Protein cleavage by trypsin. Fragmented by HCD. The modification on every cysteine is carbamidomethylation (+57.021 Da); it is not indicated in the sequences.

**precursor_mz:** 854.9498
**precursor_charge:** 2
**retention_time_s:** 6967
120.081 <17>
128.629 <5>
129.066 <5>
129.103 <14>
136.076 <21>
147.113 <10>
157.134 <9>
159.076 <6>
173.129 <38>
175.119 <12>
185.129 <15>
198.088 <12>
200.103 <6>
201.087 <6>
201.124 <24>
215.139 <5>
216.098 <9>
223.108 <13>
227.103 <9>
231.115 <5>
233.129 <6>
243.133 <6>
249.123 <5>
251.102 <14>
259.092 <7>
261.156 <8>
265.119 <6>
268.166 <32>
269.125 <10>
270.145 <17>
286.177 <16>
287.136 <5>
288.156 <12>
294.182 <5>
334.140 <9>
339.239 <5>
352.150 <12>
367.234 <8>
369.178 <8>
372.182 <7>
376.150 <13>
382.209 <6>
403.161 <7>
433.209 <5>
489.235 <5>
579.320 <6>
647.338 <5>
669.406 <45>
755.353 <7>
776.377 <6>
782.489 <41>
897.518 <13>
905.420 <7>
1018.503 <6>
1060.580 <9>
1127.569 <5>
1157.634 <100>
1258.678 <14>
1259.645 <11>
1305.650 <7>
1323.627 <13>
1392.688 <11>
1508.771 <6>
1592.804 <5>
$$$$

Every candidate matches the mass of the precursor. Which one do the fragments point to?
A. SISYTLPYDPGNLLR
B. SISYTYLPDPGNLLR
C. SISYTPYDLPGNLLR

C: SISYTPYDLPGNLLR.

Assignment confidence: secure
Matched peaks:
* 175.12 = y1
* 669.41 = y6
* 782.49 = y7
* 897.52 = y8
* 1060.58 = y9
* 1157.63 = y10
* 579.32 = y10²⁺
* 1258.68 = y11
* 1508.77 = y13
* 201.12 = b2
* 288.16 = b3
* 270.15 = b3-H2O
* 433.21 = b4-H2O
* 173.13 = a2
* 223.11 = internal-SY-CO
* 251.10 = internal-SY
* 265.12 = internal-YT
* 268.17 = internal-LPG
* 269.13 = internal-PGN
* 334.14 = internal-SYT-H2O
* 352.15 = internal-SYT
* 376.15 = internal-PYD
* 382.21 = internal-LPGN
* 489.24 = internal-PYDL
* 136.08 = imm Y
Probable second peptide in the scan: GASAEELLAQSLSSSLLEEKEENK (3+), giving b2 129.07, y1 147.11, b3 216.10, y2 261.16, b4 287.14, y5 647.34, y6 776.38, y7 905.42, y8 1018.50, y11 1305.65, y12 1392.69, y14 1592.80